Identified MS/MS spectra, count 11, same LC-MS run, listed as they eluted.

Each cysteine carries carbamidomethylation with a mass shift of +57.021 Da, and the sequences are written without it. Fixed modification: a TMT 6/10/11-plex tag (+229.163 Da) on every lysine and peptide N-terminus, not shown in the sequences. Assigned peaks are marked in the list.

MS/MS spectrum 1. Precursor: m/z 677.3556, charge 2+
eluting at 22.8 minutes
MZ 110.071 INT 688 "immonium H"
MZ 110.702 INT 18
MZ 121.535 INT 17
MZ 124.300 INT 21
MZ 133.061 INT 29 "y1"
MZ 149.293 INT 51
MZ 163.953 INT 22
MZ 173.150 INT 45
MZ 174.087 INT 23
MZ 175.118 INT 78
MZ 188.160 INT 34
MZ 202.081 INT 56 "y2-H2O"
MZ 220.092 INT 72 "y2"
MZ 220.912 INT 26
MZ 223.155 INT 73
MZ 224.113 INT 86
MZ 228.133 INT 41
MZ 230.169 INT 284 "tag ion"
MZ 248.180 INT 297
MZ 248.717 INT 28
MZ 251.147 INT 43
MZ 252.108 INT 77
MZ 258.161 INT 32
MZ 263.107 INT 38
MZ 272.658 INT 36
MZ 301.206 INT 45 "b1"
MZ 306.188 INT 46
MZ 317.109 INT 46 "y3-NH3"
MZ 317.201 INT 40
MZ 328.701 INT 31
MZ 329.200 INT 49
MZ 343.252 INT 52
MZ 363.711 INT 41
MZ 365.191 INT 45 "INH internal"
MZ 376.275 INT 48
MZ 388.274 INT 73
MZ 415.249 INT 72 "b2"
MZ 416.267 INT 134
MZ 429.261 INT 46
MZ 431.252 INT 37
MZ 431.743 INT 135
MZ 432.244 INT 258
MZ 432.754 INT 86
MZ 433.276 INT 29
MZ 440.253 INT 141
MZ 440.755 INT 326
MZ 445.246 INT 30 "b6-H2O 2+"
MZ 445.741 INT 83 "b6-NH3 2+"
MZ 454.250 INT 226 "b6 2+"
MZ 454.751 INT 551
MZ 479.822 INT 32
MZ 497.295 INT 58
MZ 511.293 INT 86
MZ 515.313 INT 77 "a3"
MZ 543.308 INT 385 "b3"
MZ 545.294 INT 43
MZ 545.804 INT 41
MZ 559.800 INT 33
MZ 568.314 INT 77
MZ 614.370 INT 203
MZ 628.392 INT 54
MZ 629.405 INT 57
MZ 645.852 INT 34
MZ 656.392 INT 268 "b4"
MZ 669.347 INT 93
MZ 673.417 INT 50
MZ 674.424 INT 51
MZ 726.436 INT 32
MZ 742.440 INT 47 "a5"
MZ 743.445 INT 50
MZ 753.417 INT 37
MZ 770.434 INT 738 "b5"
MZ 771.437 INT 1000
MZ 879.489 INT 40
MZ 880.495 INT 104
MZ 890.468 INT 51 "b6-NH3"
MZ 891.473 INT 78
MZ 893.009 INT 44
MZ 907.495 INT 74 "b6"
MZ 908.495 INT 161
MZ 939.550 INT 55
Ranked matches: {"ANQINHINSN": "very strong, 99%"}
Molecular formula: C53[13C]4H93N18[15N]O19
Mass error: -2.4 ppm

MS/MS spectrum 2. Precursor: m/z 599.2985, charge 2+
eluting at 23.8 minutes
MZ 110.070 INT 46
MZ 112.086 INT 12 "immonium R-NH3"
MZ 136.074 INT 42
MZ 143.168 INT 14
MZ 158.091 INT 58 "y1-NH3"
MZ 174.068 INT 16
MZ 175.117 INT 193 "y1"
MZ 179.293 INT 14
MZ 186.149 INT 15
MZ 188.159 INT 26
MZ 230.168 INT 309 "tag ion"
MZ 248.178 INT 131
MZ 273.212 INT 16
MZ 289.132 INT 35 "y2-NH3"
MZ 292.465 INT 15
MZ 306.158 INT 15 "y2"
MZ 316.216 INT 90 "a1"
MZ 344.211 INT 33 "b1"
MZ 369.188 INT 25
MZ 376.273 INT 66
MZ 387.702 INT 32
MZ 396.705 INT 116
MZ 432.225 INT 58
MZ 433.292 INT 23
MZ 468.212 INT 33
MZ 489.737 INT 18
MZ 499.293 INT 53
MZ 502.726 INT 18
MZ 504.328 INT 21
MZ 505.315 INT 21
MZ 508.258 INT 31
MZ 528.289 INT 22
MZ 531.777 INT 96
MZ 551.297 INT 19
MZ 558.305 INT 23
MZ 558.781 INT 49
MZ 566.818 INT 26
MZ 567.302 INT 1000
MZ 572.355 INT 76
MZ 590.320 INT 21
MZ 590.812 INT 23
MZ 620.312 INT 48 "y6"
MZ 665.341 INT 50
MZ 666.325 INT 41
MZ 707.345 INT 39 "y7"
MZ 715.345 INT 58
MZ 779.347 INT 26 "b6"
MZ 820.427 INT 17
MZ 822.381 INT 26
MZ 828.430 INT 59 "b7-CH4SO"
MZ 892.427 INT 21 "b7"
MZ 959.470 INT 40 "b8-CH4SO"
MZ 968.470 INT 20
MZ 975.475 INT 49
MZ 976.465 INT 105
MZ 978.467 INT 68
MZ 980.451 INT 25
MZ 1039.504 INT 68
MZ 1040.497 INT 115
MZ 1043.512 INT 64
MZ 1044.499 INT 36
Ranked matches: {"NM(+15.99)SSGGLMR": "strong, 90%"}
Molecular formula: C44[13C]4H85N14[15N]O16S2
Mass error: -1.7 ppm

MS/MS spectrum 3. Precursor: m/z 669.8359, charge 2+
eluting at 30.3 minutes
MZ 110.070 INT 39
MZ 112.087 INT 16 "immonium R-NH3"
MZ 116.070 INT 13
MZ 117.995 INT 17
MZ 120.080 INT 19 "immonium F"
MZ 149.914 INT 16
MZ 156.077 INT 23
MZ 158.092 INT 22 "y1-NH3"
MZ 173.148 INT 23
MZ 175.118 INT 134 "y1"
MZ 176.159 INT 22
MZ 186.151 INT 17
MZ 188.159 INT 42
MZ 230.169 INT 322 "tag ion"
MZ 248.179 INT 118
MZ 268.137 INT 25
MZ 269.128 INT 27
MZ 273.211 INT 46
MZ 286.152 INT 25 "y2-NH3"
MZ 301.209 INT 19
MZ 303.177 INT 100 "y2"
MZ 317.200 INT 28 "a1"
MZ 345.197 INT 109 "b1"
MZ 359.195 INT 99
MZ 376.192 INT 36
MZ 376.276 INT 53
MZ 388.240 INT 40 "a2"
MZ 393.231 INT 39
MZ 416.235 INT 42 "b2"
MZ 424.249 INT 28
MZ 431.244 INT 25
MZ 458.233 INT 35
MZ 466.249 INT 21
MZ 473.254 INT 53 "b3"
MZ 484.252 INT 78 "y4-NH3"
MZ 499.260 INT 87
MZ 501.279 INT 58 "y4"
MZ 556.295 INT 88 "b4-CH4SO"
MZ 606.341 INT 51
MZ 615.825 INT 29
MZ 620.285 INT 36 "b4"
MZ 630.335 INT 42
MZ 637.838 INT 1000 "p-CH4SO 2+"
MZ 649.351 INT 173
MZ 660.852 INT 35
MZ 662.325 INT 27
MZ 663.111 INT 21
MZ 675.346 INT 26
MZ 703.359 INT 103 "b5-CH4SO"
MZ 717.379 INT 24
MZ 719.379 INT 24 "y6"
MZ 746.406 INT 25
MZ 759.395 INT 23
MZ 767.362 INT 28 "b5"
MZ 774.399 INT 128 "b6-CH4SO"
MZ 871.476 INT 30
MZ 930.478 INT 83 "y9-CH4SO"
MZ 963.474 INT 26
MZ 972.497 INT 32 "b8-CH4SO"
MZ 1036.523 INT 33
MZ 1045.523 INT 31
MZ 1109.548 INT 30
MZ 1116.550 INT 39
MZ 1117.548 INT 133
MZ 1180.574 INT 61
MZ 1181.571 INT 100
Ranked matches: {"DAGM(+15.99)FAPTQR": "very strong, 99%"}
Molecular formula: C54[13C]4H92N15[15N]O18S
Mass error: -2.1 ppm
Organism: Mus musculus

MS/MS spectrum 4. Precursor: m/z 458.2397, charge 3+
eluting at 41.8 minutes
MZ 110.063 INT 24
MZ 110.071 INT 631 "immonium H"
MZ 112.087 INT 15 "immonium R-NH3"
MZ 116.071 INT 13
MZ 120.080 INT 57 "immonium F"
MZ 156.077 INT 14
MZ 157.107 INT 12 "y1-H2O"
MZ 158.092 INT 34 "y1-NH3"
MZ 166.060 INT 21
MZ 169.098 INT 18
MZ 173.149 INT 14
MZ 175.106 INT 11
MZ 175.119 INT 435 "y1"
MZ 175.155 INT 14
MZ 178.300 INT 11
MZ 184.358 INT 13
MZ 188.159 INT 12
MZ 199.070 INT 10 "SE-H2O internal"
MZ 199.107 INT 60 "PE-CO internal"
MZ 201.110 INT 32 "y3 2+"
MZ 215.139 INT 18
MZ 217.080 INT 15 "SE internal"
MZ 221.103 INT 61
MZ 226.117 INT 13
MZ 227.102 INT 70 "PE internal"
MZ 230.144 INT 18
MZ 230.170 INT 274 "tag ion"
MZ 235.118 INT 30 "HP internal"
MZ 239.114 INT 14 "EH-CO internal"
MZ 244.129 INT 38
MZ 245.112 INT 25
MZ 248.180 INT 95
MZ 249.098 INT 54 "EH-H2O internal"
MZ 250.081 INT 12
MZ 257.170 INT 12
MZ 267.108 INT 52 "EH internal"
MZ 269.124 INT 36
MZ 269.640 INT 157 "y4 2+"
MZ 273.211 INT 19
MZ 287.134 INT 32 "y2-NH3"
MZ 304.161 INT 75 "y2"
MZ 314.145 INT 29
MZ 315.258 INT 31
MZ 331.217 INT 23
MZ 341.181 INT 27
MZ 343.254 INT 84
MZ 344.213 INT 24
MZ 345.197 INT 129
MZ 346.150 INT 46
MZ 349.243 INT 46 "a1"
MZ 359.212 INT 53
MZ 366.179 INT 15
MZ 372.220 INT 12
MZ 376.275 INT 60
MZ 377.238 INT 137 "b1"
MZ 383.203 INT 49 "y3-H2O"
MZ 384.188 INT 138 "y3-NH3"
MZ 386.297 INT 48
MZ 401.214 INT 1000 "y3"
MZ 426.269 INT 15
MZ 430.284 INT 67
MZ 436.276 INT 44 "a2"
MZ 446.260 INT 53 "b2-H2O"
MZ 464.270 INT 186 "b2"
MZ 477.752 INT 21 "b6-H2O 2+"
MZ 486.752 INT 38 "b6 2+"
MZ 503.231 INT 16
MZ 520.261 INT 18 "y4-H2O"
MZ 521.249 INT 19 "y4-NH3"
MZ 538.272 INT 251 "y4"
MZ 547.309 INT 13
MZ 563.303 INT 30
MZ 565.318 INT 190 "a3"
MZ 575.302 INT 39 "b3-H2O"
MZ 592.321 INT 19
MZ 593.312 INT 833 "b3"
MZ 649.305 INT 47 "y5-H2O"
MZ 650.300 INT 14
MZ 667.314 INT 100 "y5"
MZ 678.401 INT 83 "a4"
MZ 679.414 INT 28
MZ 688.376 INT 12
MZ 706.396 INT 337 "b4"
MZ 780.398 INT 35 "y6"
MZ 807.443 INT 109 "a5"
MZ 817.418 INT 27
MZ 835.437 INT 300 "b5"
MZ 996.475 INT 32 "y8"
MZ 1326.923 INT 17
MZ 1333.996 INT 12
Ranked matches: {"FSELEHPER": "very strong, 99%"}
Molecular formula: C58[13C]4H94N15[15N]O19
Mass error: -0.9 ppm
Organism: Mus musculus

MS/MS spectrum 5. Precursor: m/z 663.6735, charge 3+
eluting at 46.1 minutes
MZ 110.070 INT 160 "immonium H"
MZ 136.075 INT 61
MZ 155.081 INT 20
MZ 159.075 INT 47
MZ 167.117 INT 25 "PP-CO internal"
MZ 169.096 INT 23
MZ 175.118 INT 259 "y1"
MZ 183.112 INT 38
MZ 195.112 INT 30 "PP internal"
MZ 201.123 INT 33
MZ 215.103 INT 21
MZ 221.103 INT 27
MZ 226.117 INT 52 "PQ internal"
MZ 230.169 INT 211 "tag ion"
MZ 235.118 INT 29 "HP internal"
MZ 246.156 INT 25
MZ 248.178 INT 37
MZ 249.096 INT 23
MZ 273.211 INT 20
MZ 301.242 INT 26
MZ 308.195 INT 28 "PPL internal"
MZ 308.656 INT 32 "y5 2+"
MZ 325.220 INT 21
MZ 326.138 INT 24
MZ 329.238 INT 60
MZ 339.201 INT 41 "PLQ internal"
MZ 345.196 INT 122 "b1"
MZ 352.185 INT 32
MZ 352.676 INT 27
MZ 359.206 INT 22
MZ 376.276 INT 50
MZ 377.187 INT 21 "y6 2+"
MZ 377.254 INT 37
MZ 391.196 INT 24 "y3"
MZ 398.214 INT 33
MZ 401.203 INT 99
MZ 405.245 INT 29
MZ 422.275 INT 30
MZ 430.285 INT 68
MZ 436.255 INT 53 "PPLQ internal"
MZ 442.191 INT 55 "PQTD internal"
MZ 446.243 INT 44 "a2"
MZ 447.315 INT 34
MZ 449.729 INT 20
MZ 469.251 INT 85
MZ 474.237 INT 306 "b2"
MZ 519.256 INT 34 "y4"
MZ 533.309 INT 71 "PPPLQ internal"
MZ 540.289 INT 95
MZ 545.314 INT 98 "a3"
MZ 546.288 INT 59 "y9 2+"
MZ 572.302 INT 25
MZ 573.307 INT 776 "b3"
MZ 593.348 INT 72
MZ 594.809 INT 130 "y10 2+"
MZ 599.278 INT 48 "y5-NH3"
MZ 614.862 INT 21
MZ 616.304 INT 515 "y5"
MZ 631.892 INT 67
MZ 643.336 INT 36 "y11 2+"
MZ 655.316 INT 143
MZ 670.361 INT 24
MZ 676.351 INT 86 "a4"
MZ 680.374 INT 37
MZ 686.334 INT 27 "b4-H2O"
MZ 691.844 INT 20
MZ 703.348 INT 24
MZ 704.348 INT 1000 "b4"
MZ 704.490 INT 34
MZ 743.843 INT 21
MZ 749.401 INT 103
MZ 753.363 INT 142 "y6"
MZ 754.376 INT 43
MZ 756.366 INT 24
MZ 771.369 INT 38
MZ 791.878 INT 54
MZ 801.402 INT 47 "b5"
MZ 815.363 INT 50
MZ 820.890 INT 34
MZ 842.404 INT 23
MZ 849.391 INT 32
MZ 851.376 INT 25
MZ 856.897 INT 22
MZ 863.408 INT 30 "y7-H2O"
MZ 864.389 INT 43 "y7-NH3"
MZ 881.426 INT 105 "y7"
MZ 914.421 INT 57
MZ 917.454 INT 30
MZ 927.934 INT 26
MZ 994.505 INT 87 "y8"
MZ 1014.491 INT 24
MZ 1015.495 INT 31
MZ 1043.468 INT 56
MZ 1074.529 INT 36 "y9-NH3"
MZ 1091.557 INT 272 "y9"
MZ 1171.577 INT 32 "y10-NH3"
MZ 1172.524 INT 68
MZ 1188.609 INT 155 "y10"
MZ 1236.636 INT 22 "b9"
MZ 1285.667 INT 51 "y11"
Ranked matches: {"DEVMPPPLQHPQTDR": "very strong, 99%"}
Molecular formula: C83[13C]4H138N23[15N]O27S
Mass error: -0.1 ppm

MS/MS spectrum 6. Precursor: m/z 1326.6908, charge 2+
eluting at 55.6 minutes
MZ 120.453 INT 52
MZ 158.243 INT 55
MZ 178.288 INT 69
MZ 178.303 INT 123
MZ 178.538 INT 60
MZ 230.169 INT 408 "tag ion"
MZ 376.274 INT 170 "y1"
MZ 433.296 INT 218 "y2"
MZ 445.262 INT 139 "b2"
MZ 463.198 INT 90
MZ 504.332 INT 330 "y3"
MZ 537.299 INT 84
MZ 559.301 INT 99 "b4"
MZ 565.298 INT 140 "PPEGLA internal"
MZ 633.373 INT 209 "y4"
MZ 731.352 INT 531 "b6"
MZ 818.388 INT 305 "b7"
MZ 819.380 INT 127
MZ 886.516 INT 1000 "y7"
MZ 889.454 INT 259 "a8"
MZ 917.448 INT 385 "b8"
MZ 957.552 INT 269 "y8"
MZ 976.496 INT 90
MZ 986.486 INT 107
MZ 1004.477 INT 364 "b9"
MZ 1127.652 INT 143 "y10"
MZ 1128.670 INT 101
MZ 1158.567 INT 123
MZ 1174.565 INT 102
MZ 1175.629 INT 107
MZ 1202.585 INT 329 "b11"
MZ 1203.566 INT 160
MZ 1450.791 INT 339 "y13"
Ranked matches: {"SQGGGDSVSPTPPEGLAPGVEAGK": "very strong, 99%"}
Molecular formula: C108[13C]8H188N28[15N]2O40
Mass error: -5.2 ppm
Organism: Mus musculus

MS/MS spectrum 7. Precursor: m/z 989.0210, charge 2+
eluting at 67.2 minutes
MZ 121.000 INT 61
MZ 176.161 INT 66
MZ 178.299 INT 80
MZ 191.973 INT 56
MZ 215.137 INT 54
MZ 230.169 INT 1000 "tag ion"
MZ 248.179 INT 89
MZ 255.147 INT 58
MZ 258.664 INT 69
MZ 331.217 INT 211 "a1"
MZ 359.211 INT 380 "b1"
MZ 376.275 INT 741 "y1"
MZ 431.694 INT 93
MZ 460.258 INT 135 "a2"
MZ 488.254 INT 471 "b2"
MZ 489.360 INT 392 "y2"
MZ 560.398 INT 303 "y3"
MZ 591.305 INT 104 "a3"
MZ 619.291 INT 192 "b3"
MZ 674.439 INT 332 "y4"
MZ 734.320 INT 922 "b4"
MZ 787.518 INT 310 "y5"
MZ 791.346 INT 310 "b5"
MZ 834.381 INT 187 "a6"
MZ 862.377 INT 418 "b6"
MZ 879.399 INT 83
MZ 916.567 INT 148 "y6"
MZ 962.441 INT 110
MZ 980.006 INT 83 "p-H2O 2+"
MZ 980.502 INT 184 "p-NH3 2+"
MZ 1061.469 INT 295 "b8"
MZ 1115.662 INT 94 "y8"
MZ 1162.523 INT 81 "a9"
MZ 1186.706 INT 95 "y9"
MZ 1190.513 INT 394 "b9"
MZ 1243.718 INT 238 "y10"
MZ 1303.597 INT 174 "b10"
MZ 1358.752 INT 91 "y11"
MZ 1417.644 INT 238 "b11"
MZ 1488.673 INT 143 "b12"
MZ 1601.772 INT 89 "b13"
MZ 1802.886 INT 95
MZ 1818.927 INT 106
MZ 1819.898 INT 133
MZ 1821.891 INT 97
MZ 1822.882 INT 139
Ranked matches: {"EEMDGAQAELNALK": "very strong, 99%"}
Molecular formula: C78[13C]8H143N19[15N]2O29S
Mass error: -0.8 ppm
Organism: Mus musculus

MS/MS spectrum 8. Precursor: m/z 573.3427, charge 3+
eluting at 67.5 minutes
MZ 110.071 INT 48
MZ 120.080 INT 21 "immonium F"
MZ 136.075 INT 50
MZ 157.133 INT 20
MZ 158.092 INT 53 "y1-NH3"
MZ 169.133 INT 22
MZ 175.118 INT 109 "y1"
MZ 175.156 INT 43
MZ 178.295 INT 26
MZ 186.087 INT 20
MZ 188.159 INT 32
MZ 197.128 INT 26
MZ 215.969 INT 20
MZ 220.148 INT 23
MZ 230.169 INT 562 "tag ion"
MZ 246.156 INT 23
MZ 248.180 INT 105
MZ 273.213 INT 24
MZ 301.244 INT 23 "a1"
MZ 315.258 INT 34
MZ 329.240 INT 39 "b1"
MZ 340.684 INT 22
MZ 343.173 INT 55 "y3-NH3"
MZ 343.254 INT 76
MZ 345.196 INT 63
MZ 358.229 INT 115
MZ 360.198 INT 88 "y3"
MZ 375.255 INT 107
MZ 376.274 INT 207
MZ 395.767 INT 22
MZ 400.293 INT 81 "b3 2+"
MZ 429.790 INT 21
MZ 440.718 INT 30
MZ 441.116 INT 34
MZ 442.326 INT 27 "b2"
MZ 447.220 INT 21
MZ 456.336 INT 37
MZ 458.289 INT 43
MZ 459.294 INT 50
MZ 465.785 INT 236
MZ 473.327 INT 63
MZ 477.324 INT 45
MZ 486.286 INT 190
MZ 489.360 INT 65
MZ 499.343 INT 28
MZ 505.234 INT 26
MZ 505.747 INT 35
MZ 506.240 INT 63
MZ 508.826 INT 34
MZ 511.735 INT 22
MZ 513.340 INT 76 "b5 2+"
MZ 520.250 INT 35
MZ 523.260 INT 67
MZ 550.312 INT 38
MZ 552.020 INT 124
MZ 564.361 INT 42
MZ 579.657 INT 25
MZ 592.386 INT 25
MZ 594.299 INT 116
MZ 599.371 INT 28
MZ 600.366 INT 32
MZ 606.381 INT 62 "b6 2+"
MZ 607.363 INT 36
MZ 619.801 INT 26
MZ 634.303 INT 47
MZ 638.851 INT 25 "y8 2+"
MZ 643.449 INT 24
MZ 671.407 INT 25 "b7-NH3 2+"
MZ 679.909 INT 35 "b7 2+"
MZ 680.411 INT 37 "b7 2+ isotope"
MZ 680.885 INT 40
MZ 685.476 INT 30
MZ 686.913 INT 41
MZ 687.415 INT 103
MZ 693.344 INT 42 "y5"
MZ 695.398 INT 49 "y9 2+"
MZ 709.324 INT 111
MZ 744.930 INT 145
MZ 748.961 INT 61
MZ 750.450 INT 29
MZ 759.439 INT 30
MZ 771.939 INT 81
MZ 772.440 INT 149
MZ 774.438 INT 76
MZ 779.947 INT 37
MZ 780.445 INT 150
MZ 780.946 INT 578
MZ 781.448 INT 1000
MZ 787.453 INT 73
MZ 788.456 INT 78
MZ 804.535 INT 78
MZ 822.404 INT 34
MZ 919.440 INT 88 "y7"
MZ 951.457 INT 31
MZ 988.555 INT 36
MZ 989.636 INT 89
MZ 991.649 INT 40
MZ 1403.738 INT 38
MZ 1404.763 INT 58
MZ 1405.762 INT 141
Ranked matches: {"VLKPEWFQGR": "strong, 90%"}
Molecular formula: C76[13C]8H130N18[15N]2O18
Mass error: -1.1 ppm
Organism: Mus musculus

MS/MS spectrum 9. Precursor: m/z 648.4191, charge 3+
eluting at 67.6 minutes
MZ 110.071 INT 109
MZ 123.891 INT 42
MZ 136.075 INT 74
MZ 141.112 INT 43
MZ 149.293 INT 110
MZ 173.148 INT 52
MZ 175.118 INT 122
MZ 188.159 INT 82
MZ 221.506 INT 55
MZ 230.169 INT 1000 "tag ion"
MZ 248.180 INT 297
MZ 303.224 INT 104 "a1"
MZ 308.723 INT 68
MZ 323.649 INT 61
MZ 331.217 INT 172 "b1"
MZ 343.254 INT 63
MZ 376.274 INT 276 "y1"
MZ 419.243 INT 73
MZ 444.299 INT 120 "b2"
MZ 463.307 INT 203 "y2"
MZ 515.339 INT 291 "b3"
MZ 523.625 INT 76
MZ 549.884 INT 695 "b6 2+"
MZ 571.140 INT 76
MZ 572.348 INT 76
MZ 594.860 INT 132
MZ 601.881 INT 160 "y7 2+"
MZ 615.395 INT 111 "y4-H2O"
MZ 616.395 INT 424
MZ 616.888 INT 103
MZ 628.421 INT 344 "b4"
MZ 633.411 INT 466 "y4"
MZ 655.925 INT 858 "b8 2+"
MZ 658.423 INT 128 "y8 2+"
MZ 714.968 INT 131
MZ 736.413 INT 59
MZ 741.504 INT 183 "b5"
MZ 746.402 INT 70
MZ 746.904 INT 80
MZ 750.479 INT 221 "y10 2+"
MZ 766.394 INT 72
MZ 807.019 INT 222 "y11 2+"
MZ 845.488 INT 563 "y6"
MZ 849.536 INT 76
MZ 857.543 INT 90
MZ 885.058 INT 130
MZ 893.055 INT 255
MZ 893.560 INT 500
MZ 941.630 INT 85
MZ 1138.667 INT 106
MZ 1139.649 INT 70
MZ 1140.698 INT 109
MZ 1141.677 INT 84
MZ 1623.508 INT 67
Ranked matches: {"TLALIKPDAVSK": "very strong, 99%"}
Molecular formula: C81[13C]12H162N17[15N]3O23
Mass error: -4.1 ppm
Organism: Mus musculus

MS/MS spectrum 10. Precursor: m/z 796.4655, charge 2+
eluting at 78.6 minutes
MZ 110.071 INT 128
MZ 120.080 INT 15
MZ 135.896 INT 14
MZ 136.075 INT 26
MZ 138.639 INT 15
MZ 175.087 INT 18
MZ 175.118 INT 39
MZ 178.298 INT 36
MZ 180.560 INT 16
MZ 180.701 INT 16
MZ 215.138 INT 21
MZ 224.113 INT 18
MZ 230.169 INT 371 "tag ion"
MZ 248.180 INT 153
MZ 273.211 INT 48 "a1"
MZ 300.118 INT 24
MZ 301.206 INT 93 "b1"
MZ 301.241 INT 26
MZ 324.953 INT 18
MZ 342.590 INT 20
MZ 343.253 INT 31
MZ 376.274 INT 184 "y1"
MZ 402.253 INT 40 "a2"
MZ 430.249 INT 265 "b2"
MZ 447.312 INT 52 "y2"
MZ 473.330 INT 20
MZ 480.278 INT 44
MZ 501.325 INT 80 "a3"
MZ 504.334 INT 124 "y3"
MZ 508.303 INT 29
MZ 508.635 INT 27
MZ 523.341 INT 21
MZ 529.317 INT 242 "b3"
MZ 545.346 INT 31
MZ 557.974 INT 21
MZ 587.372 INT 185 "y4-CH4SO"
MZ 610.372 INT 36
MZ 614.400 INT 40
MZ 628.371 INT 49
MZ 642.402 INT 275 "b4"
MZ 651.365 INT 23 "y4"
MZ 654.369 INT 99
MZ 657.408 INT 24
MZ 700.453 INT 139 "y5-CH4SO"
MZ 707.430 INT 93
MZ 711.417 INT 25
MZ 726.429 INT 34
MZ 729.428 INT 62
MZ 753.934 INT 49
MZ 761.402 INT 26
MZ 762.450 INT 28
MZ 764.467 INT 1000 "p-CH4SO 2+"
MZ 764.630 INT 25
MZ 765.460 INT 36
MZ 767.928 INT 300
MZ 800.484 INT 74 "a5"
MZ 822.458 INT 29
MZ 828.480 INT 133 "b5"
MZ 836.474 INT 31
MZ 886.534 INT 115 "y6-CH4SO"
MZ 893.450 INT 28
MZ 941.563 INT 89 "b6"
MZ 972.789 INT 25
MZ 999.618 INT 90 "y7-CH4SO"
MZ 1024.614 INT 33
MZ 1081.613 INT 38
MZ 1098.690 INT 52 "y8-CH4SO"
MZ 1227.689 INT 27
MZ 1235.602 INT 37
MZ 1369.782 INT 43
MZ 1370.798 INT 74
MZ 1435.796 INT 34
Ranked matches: {"AEVLWLM(+15.99)GAK": "very strong, 99%"}
Molecular formula: C68[13C]8H124N14[15N]2O18S
Mass error: -2.8 ppm

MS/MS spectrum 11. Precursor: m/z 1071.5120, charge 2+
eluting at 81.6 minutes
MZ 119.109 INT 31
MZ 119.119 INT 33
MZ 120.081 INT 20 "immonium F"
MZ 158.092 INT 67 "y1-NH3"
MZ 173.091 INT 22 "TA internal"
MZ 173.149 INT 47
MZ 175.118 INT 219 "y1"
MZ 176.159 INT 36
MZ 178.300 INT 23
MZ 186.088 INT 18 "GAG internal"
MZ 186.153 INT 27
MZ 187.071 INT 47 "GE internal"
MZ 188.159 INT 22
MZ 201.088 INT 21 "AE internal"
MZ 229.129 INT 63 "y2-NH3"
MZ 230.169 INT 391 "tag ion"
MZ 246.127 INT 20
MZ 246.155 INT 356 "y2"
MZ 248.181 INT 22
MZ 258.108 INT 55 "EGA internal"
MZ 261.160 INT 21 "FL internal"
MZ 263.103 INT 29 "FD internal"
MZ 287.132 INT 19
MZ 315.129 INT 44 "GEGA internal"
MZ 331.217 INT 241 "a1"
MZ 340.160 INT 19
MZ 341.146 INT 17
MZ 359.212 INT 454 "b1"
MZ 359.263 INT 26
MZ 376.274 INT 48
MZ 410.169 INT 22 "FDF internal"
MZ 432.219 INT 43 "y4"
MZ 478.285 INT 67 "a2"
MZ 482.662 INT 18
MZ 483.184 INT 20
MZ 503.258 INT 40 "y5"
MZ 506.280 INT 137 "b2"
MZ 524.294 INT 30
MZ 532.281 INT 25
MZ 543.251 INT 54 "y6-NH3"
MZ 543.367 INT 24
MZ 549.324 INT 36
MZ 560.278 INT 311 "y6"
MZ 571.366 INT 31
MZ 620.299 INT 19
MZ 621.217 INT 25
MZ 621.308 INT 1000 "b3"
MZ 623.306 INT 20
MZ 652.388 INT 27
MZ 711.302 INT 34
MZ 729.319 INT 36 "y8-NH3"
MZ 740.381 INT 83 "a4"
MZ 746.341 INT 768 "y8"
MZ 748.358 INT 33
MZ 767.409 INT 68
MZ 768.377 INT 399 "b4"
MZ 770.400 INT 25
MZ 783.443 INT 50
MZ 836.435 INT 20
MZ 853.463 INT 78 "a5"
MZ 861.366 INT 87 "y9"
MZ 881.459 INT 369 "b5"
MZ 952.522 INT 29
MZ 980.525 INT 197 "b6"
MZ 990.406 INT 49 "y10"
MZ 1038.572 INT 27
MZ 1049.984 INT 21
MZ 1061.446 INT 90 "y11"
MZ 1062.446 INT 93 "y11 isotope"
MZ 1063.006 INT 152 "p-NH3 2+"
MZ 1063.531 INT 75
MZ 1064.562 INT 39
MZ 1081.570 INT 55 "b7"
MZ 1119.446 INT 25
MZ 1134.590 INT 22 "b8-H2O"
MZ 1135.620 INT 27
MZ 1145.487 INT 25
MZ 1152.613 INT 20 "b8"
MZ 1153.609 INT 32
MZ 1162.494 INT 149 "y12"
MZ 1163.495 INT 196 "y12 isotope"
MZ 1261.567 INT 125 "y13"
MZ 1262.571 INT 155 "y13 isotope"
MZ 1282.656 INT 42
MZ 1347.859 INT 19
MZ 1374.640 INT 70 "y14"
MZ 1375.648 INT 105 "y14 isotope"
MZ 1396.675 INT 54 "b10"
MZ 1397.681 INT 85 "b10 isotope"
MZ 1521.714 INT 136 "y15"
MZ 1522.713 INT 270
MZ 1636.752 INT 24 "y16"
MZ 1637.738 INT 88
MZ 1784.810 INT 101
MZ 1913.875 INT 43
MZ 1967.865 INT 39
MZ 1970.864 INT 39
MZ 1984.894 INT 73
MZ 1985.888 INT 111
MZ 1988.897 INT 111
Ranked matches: {"EFDFLVTAEDGEGAGEAR": "very strong, 99%"}
Molecular formula: C90[13C]4H141N22[15N]O34
Mass error: -1.0 ppm

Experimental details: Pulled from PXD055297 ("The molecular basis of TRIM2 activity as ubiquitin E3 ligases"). Species in the dataset: Homo sapiens and Mus musculus. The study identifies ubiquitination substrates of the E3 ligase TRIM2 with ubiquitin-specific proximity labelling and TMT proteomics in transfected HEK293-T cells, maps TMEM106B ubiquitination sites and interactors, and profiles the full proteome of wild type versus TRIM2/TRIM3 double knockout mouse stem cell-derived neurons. Recorded for this sample: method: TMT isobaric labelling, high pH reversed-phase fractionation, nanoLC-MS/MS DDA; fraction: fraction 7. Protein cleavage by trypsin. The spectra were recorded with HCD fragmentation.